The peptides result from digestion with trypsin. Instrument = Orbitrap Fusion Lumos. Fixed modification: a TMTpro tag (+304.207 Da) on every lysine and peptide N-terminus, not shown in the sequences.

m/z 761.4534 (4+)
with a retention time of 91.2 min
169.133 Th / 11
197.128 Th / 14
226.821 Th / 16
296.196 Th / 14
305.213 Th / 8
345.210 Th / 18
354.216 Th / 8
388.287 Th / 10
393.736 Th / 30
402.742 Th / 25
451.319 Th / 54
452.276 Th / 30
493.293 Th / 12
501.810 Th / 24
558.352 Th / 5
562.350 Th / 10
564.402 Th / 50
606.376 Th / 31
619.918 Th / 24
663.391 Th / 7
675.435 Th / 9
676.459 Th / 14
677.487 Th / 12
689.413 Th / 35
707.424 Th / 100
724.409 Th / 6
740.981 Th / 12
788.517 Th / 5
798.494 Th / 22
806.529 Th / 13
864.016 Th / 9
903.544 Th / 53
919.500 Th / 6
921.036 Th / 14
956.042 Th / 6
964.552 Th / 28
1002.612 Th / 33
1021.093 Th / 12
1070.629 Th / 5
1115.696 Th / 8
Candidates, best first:
* STLTPVVISNMDEIKELIK	0.99
Elemental formula: C118[13C]21H239N25[15N]6O40S; Monoisotopic mass: 3041.7868 Da; Mass error: -0.8 ppm; Bonds covered: 16 of 18; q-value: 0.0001; Residues the ladder does not order: S1-T2, P5-V6
What each peak is:
internal PV-CO 169.133
internal PV 197.128
internal PVV 296.196
intact tag 305.213
y1 451.319
b2 493.293
internal KE 562.350
y2 564.402
b3 606.376
y5++ 619.918
internal EIK 675.435
y6++ 676.459
y3 677.487
b4-H2O 689.413
b4 707.424
y7++ 740.981
y4-H2O 788.517
y8++ 798.494
y4 806.529
y9++ 864.016
b6 903.544
y10++ 921.036
y11-NH3++ 956.042
y11++ 964.552
b7 1002.612
y12++ 1021.093
y13++ 1070.629
b8 1115.696